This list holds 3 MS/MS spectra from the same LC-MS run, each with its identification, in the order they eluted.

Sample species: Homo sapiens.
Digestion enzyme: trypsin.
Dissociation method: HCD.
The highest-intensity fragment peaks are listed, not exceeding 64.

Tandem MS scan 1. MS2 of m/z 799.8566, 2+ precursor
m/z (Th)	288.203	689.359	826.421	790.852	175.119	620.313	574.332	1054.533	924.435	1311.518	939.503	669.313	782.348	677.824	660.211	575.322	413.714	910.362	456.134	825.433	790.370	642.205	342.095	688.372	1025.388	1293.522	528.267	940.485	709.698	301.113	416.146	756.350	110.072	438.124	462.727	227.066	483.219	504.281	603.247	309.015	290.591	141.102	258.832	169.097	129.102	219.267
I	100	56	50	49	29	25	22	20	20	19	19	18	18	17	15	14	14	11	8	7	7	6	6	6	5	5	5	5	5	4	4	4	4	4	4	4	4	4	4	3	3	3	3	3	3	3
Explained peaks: 288.203 (y2), 689.359 (y6), 826.421 (y7), 790.852 (precursor-H2O 2+), 175.119 (y1), 620.313 (y12 2+), 1054.533 (y9), 1311.518 (b13), 939.503 (y8), 669.313 (y13-NH3 2+), 677.824 (y13 2+), 660.211 (b7), 575.322 (y5), 413.714 (y7 2+), 910.362 (b9), 456.134 (b5-H2O), 642.205 (b7-H2O), 342.095 (b3-H2O), 1293.522 (b13-H2O), 301.113 (internal-DGGA), 110.072 (imm(H)), 227.066 (b2-H2O), 504.281 (y4)
Proposed sequence: EDDGGADLHNATN[+0.9840]LR
Match confidence: near certain, 98%
PTMs: deamidation on N13 | Formula: C63H99N21O28 | Calculated monoisotopic mass: 1597.6968 Da | Precursor neutral mass: 1597.699 Da

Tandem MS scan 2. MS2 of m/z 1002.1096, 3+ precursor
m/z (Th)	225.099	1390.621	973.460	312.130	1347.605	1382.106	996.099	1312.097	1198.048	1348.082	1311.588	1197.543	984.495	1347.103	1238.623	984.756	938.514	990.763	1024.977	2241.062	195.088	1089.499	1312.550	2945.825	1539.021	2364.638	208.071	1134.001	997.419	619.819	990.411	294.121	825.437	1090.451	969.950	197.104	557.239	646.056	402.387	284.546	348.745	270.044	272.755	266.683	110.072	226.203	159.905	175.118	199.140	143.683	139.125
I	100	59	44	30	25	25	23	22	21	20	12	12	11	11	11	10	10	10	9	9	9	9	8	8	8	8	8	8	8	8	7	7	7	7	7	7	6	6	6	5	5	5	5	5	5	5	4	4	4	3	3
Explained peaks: 225.099 (b2), 1390.621 (y25 2+), 312.130 (b3), 1347.605 (y24 2+ M+1), 1382.106 (y25-NH3 2+), 996.099 (precursor-H2O 3+), 1312.097 (y23 2+ M+1), 1311.588 (y23 2+), 1347.103 (y24 2+), 1238.623 (y12), 938.514 (y8), 619.819 (y12 2+), 294.121 (b3-H2O), 825.437 (y7), 1090.451 (b20 2+), 197.104 (a2), 110.072 (imm(H)), 175.118 (y1)
Proposed sequence: SHSANDSEEFFREDDGGADLHNATNLR
Match confidence: very likely, 90%
PTMs: none | Formula: C123H182N40O49 | Calculated monoisotopic mass: 3003.2979 Da | Precursor neutral mass: 3003.307 Da

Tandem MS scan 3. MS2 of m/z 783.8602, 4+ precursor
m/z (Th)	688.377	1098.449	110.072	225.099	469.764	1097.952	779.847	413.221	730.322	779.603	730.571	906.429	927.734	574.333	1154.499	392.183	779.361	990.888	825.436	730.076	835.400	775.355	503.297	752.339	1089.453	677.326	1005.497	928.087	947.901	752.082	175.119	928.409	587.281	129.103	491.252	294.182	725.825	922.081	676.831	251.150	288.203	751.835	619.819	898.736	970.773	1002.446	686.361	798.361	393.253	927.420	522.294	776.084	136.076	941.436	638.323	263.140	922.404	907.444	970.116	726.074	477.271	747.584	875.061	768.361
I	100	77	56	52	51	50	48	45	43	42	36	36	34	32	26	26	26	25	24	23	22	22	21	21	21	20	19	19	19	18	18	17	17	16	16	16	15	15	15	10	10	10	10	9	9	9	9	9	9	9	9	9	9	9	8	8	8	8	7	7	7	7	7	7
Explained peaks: 688.377 (y6), 1098.449 (b20 2+ M+1), 110.072 (imm(H)), 225.099 (internal-SH), 469.764 (y8 2+), 1097.952 (b20 2+), 779.847 (precursor-NH3 4+ M+1), 413.221 (y7 2+), 730.322 (y26 4+ M+1), 779.603 (precursor-NH3 4+), 730.571 (y26 4+ M+2), 574.333 (y5), 1154.499 (b21 2+), 779.361 (precursor-H2O 4+), 825.436 (y7), 730.076 (y26 4+), 503.297 (y4), 752.339 (y27 4+ M+2), 1089.453 (b20-NH3 2+), 677.326 (y13 2+), 947.901 (b16 2+), 752.082 (y27 4+ M+1), 175.119 (y1), 251.150 (internal-LH), 288.203 (y2), 751.835 (y27 4+), 619.819 (y12 2+), 798.361 (y21 3+), 927.420 (y25 3+), 768.361 (b13 2+)
Proposed sequence: KSHSANDSEEFFREDDGGADLHNATNLR
Match confidence: very likely, 90%
PTMs: none | Formula: C129H194N42O50 | Calculated monoisotopic mass: 3131.3929 Da | Precursor neutral mass: 3131.412 Da